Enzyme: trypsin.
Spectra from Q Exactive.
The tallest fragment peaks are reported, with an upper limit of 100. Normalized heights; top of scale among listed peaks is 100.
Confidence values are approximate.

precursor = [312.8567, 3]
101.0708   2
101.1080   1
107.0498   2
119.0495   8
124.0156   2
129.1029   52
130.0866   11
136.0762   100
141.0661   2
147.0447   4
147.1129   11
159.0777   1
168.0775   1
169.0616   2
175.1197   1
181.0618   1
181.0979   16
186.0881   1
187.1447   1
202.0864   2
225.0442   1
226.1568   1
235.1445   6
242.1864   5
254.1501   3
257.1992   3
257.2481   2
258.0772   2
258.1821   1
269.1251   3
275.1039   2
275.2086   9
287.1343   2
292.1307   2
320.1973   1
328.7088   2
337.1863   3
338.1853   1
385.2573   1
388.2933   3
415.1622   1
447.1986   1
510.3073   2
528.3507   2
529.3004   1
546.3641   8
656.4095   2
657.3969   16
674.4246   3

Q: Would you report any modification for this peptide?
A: None.

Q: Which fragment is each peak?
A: 147.1129 -> y1; 275.2086 -> y2; 388.2933 -> y3; 546.3641 -> y5; 674.4246 -> y6; 129.1029 -> y1-H2O; 130.0866 -> y1-NH3; 257.1992 -> y2-H2O; 258.1821 -> y2-NH3; 528.3507 -> y5-H2O; 656.4095 -> y6-H2O; 657.3969 -> y6-NH3; 328.7088 -> y6-H2O^2; 235.1445 -> a2; 141.0661 -> internal-GT-H2O; 159.0777 -> internal-GT; 186.0881 -> internal-QG; 242.1864 -> internal-LK; 269.1251 -> internal-QGT-H2O; 287.1343 -> internal-QGT; 292.1307 -> internal-YQ; 101.0708 -> Imm-Q; 101.1080 -> Imm-K; 136.0762 -> Imm-Y

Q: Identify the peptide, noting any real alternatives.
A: VYQGTLKK (prob. 99%)

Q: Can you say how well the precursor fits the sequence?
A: The calculated value is m/z 312.8553, and the resulting error is +4.5 ppm.